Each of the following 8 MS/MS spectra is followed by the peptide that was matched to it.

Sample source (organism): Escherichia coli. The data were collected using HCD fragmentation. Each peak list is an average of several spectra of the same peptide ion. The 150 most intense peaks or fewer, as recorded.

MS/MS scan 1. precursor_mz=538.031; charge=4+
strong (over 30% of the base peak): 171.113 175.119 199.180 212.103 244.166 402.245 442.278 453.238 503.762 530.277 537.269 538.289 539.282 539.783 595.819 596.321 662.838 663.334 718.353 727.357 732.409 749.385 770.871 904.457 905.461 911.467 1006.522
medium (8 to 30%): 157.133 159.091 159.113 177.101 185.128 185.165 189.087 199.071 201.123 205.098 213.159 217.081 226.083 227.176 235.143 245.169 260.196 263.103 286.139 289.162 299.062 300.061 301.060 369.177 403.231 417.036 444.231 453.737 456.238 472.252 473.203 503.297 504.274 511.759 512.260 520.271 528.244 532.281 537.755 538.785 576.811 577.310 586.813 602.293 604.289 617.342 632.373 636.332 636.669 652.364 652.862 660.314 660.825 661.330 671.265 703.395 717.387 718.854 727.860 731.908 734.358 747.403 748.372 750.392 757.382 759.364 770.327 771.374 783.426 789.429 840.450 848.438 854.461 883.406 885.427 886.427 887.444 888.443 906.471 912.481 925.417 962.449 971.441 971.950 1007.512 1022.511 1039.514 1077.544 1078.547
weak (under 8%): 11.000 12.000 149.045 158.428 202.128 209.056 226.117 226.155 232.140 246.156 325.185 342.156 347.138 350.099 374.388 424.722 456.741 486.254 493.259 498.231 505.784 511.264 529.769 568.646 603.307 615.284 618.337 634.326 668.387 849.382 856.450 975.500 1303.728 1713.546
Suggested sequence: NQGFHYVLIATGTDKNSGVK
Probability correct: 0.99
From protein: Putative oxidoreductase YgfK (ygfK, Q46811)
Peak labels:
504.274: y5
632.373: y6 +K
747.403: y7 +D
848.438: y8 +T
424.722: y8++
905.461: y9 +G
453.238: y9++
1006.522: y10 +T
503.762: y10++
1077.544: y11 +A
595.819: y12++ +I
1303.728: y13 +L
652.364: y13++
783.426: y15++ +YV
617.342: y17+++ +FH
636.332: y18+++ +G
759.364: b14++
486.254: y5-H2O
887.444: y9-H2O
888.443: y9-NH3
444.231: y9-H2O++
530.277: y11-H2O++
586.813: y12-H2O++
226.083: b2-NH3
342.156: internal GFH
453.737: y9++ M+1
596.321: y12++ M+1
636.669: y18+++ M+1
652.862: y13++ M+1
906.471: y9 M+1
1007.512: y10 M+1
1078.547: y11 M+1

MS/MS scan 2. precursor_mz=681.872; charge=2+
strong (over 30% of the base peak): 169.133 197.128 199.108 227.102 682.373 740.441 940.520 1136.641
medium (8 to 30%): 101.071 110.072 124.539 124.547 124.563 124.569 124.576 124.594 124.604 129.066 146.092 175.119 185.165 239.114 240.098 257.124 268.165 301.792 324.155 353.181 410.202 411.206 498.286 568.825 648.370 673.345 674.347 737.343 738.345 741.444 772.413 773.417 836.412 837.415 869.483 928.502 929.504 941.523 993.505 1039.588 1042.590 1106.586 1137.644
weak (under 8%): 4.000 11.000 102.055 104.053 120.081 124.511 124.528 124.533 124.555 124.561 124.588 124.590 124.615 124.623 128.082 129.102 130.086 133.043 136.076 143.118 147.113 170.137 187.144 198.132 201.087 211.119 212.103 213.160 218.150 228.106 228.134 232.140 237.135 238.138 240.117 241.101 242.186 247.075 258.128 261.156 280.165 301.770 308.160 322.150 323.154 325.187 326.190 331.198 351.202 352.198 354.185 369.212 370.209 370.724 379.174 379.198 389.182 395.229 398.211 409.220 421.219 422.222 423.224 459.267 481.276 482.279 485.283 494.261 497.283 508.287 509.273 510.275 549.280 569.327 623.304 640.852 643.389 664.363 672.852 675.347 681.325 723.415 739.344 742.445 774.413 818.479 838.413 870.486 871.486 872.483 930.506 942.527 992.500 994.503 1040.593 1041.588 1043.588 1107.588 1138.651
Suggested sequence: PEPVAEPALNGLR
Probability correct: 0.99
From protein: Uncharacterized MFS-type transporter YhhS (yhhS, P37621)
Peak labels:
175.119: y1 +R
459.267: y4 +NGL
643.389: y6 +AL
740.441: y7 +P
370.724: y7++
869.483: y8 +E
940.520: y9 +A
1039.588: y10 +V
1136.641: y11 +P
568.825: y11++
227.102: b2 +PE
324.155: b3 +P
423.224: b4 +V
494.261: b5 +A
623.304: b6 +E
723.415: y7-NH3
199.108: a2
395.229: a4
268.165: internal PVA
102.055: E immonium
228.106: b2 M+1
569.327: y11++ M+1
741.444: y7 M+1
742.445: y7 M+2
870.486: y8 M+1
871.486: y8 M+2
872.483: y8 M+3
941.523: y9 M+1
942.527: y9 M+2
1040.593: y10 M+1
1041.588: y10 M+2
1137.644: y11 M+1
1138.651: y11 M+2

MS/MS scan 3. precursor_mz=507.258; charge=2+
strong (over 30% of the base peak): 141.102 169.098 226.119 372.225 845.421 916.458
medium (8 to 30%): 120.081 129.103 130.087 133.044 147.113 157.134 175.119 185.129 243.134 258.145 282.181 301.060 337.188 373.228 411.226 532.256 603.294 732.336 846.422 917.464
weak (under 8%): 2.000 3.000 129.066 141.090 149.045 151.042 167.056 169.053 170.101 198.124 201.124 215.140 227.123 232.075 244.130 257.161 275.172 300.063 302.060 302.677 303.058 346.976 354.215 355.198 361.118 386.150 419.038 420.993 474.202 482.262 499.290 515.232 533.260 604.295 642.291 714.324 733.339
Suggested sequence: PALEAC[+57.0215]PQK
Probability correct: 0.99
From protein: Small ribosomal subunit protein uS12 (rpsL, P0A7S3)
Peak labels:
147.113: y1 +K
275.172: y2 +Q
372.225: y3 +P
532.256: y4 +C[+57.0215]
603.294: y5 +A
732.336: y6 +E
845.421: y7 +L
916.458: y8 +A
169.098: b2 +PA
282.181: b3 +L
411.226: b4 +E
482.262: b5 +A
642.291: b6 +C[+57.0215]
129.103: y1-H2O
130.087: y1-NH3
257.161: y2-H2O
258.145: y2-NH3
354.215: y3-H2O
355.198: y3-NH3
515.232: y4-NH3
714.324: y6-H2O
141.102: a2
157.134: internal AL-CO
185.129: internal AL
198.124: internal PQ-CO
215.140: internal LE-CO
226.119: internal PQ
232.075: internal AC[+57.0215]
243.134: internal LE
361.118: internal EAC[+57.0215]
386.150: internal C[+57.0215]PQ
474.202: internal LEAC[+57.0215]
133.044: C(cam) immonium
170.101: b2 M+1
227.123: internal PQ M+1
373.228: y3 M+1
533.260: y4 M+1
604.295: y5 M+1
733.339: y6 M+1
846.422: y7 M+1
917.464: y8 M+1

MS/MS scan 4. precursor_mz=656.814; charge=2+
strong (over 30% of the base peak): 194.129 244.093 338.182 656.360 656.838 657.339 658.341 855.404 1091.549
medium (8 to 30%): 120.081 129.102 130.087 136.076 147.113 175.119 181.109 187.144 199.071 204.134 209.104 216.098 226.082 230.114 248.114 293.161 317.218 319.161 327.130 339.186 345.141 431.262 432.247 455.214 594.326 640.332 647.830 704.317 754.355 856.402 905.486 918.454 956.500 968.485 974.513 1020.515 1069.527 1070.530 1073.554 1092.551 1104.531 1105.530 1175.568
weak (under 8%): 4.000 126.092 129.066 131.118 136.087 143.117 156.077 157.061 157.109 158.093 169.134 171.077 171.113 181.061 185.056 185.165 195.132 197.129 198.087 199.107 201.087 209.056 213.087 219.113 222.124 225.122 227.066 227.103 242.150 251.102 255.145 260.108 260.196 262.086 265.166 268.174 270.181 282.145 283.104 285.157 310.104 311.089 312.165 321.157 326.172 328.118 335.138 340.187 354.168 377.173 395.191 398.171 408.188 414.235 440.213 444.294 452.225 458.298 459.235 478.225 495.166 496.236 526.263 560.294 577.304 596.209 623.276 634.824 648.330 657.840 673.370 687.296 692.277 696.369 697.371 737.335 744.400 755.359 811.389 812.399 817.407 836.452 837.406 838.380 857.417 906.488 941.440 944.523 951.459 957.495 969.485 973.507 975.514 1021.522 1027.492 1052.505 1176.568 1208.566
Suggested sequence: NETLTC[+57.0215]YNGIK
Probability correct: 0.99
Peak labels:
147.113: y1 +K
260.196: y2 +I
317.218: y3 +G
431.262: y4 +N
594.326: y5 +Y
754.355: y6 +C[+57.0215]
855.404: y7 +T
968.485: y8 +L
1069.527: y9 +T
244.093: b2 +NE
345.141: b3 +T
129.102: y1-H2O
130.087: y1-NH3
414.235: y4-NH3
577.304: y5-NH3
737.335: y6-NH3
838.380: y7-NH3
951.459: y8-NH3
1052.505: y9-NH3
526.263: y9-H2O++
226.082: b2-H2O
227.066: b2-NH3
327.130: b3-H2O
328.118: b3-NH3
440.213: b4-H2O
216.098: a2
285.157: internal NGI
335.138: internal YNG
495.166: internal C[+57.0215]YNG
136.076: Y immonium
755.359: y6 M+1
856.402: y7 M+1
857.417: y7 M+2
969.485: y8 M+1
1070.530: y9 M+1

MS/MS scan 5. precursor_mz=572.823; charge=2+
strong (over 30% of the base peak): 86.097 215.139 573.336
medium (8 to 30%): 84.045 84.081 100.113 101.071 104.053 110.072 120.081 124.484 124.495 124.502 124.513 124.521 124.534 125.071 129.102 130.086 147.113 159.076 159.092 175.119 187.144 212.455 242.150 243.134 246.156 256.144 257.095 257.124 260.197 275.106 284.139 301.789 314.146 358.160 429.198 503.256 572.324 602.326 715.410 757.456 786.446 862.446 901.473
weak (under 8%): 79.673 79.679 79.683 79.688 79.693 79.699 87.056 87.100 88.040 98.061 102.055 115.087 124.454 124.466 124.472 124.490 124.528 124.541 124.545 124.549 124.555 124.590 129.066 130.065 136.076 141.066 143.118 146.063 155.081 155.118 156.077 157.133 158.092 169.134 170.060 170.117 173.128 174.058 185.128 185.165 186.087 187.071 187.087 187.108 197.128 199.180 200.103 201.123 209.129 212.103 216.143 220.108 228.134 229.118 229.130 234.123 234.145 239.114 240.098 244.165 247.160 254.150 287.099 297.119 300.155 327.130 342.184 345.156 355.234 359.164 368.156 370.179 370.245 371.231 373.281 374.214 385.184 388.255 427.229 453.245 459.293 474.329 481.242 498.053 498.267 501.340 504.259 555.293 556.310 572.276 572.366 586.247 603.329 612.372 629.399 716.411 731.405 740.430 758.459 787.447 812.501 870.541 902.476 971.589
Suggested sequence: [+42.0106]-MTLQQQIIK
Probability correct: 0.99
From protein: NH(3)-dependent NAD(+) synthetase (nadE, P18843)
Peak labels:
147.113: y1 +K
260.197: y2 +I
373.281: y3 +I
501.340: y4 +Q
629.399: y5 +Q
757.456: y6 +Q
870.541: y7 +L
971.589: y8 +T
174.058: b1 +[+42.0106]-M
275.106: b2 +T
129.102: y1-H2O
130.086: y1-NH3
612.372: y5-NH3
740.430: y6-NH3
257.095: b2-H2O
370.179: b3-H2O
146.063: a1
84.045: Q-NH3 immonium
84.081: K-NH3 immonium
86.097: L/I immonium
101.071: Q immonium
104.053: M immonium
87.100: L/I immonium M+1
758.459: y6 M+1

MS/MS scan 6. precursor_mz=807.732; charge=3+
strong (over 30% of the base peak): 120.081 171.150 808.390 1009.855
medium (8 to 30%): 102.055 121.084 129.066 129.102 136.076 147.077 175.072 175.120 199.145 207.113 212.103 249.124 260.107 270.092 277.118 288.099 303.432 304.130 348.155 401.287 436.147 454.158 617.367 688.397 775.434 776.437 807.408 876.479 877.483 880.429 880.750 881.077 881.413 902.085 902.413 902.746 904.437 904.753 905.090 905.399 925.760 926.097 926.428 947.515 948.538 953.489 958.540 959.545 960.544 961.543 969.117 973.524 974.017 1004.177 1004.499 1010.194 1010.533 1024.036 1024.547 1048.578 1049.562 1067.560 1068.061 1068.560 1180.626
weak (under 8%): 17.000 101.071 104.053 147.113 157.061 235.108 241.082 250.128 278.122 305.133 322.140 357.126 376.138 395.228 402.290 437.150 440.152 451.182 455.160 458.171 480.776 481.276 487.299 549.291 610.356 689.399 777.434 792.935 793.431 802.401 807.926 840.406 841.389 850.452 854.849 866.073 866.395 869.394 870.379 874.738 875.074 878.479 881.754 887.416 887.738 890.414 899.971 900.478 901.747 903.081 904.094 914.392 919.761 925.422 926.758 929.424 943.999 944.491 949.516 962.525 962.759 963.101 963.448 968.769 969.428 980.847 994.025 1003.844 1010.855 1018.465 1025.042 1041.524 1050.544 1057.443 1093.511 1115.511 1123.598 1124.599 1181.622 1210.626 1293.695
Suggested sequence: MVSVIDTSAPEN[+0.9840]QTATSATDLLR
Probability correct: 0.90
Peak labels:
175.120: y1 +R
401.287: y3 +LL
617.367: y5 +TD
688.397: y6 +A
775.434: y7 +S
876.479: y8 +T
947.515: y9 +A
1048.578: y10 +T
904.437: b9
880.429: y17-NH3++
101.071: Q immonium
102.055: E immonium
104.053: M immonium
402.290: y3 M+1
689.399: y6 M+1
776.437: y7 M+1
777.434: y7 M+2
877.483: y8 M+1
878.479: y8 M+2

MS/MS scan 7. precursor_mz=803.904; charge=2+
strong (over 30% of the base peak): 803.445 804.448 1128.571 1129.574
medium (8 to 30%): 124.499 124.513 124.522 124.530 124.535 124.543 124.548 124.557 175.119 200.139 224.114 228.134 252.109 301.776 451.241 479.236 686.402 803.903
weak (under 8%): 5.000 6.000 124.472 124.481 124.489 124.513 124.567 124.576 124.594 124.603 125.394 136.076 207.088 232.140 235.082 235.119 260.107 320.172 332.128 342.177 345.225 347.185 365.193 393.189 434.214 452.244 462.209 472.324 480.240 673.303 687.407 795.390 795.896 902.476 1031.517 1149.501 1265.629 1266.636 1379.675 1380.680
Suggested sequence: NINHPESEPMIIGR
Probability correct: 0.99
From protein: Phosphomethylpyrimidine synthase (thiC, P30136)
Peak labels:
175.119: y1 +R
232.140: y2 +G
345.225: y3 +I
686.402: y6 +PMI
902.476: y8 +SE
1031.517: y9 +E
1128.571: y10 +P
1265.629: y11 +H
1379.675: y12 +N
228.134: b2 +NI
342.177: b3 +N
479.236: b4 +H
1149.501: b10
462.209: b4-NH3
200.139: a2
451.241: a4
795.390: parent-NH3++
803.903: parent++
224.114: internal NH-CO
235.119: internal HP
252.109: internal NH
365.193: internal INH
452.244: a4 M+1
480.240: b4 M+1
687.407: y6 M+1
795.896: parent-NH3++ M+1
1129.574: y10 M+1
1266.636: y11 M+1
1380.680: y12 M+1

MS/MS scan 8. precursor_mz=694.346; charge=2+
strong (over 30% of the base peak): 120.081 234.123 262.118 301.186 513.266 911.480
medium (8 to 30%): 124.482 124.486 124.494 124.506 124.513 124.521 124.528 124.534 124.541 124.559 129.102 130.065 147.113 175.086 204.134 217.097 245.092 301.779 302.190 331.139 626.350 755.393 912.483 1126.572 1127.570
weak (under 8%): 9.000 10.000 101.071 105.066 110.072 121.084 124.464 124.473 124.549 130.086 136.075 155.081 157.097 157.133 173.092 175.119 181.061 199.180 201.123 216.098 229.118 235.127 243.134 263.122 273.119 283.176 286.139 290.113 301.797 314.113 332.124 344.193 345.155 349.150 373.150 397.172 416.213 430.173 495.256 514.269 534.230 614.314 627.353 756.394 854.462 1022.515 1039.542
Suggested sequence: NFSQGVELPDPGK
Probability correct: 0.99
Peak labels:
147.113: y1 +K
204.134: y2 +G
301.186: y3 +P
416.213: y4 +D
513.266: y5 +P
626.350: y6 +L
755.393: y7 +E
854.462: y8 +V
911.480: y9 +G
1039.542: y10 +Q
1126.572: y11 +S
262.118: b2 +NF
349.150: b3 +S
534.230: b5 +QG
129.102: y1-H2O
130.086: y1-NH3
283.176: y3-H2O
495.256: y5-H2O
1022.515: y10-NH3
245.092: b2-NH3
331.139: b3-H2O
332.124: b3-NH3
234.123: a2
155.081: internal PG
157.097: internal GV
201.123: internal VE-CO
216.098: internal SQ
229.118: internal VE
243.134: internal EL
273.119: internal SQG
286.139: internal GVE
101.071: Q immonium
120.081: F immonium
121.084: F immonium M+1
235.127: a2 M+1
263.122: b2 M+1
302.190: y3 M+1
514.269: y5 M+1
627.353: y6 M+1
756.394: y7 M+1
912.483: y9 M+1
1127.570: y11 M+1